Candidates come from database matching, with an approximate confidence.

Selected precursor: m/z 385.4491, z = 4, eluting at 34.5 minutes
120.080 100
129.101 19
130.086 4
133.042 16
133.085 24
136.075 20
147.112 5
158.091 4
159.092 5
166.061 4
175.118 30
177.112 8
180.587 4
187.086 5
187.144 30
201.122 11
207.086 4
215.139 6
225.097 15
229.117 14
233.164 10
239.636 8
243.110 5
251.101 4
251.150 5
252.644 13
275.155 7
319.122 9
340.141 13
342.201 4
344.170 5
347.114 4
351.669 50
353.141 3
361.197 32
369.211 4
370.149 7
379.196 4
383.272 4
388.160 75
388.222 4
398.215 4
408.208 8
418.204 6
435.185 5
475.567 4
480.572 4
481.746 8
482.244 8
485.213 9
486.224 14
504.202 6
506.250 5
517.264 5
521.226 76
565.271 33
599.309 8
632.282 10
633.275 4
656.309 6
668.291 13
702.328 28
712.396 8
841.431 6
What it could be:
  VKDYAFIHFNER (99%)
Modified residues: none
Calculated monoisotopic mass: 1537.7678 Da
Error: -0.3 ppm
Share of listed intensity explained: 36%
Bond coverage: 9 of 11
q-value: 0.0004
Source protein: RRM domain-containing protein (hrpr-1, Q9NLD1)
Residues: 409-420
Taxon: Caenorhabditis elegans
Residues whose order the peaks leave open: D3-Y4, N10-E11
Ions assigned: 120.080 [imm F], 351.669 [y5^2], 565.271 [y4], 175.118 [y1], 702.328 [y5], 136.075 [imm Y], 408.208 [y6^2], 482.244 [y7^2 M+1], 481.746 [y7^2], 418.204 [y3], 656.309 [y10^2], 517.264 [y8^2], 158.091 [y1-NH3], 398.215 [FIH internal], 480.572 [y11^3]

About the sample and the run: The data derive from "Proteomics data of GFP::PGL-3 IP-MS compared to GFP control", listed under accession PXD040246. Taxonomy: Caenorhabditis elegans. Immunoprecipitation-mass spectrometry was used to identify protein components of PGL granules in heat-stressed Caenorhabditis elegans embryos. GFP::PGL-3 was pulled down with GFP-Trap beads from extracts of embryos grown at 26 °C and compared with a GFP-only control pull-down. Conditions of this sample: material: embryos; treatment: heat stress (26 °C); extract: GFP-Trap immunoprecipitation. The proteins had been digested by trypsin. The measurements used Orbitrap Exploris 480 as the mass spectrometer and HCD for fragmentation.